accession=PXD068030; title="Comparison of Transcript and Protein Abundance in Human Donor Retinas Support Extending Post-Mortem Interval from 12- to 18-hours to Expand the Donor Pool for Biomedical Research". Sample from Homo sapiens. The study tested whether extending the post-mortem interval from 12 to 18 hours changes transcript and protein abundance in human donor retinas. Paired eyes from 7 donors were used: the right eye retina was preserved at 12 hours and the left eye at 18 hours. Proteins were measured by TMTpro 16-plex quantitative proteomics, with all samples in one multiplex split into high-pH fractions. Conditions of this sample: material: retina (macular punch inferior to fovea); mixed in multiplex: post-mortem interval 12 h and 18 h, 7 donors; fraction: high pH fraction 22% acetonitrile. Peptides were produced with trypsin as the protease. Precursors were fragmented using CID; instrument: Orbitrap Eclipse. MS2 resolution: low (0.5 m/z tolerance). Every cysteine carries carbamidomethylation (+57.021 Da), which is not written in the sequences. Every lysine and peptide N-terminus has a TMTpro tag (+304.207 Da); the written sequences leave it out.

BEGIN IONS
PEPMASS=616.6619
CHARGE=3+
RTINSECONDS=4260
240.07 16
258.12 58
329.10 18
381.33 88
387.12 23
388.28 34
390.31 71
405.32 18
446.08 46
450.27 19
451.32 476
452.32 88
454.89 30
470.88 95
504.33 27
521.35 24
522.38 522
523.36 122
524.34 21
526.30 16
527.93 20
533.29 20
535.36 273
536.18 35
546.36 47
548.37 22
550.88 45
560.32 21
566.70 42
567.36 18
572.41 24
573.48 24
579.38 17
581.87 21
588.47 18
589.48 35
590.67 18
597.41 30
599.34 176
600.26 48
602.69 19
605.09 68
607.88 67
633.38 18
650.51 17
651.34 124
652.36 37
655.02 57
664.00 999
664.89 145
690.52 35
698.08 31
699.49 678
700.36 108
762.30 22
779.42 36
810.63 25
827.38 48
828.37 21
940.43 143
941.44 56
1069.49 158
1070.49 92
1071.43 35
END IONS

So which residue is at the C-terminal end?
K, lysine.

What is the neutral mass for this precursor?
First m/z − 1.00728, then × 3: 1846.964 Da.

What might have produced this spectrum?
MFDELEQEAK, probability 99%

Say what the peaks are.
451.32: y1, 522.38: y2, 651.34: y3, 779.42: y4, 390.31: y4²⁺, 454.89: y5²⁺, 827.38: b4, 940.43: b5, 470.88: b5²⁺, 1069.49: b6, 535.36: b6²⁺, 599.34: b7²⁺, 664.00: b8²⁺, 699.49: b9²⁺, 504.33: y2-H2O, 452.32: y1 isotope, 523.36: y2 isotope, 652.36: y3 isotope, 828.37: b4 isotope, 941.44: b5 isotope, 1070.49: b6 isotope

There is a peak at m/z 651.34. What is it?
The peak at m/z 651.34 comes from y3, that is, the last 3 residues (EAK), charge 1+.

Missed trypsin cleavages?
None present.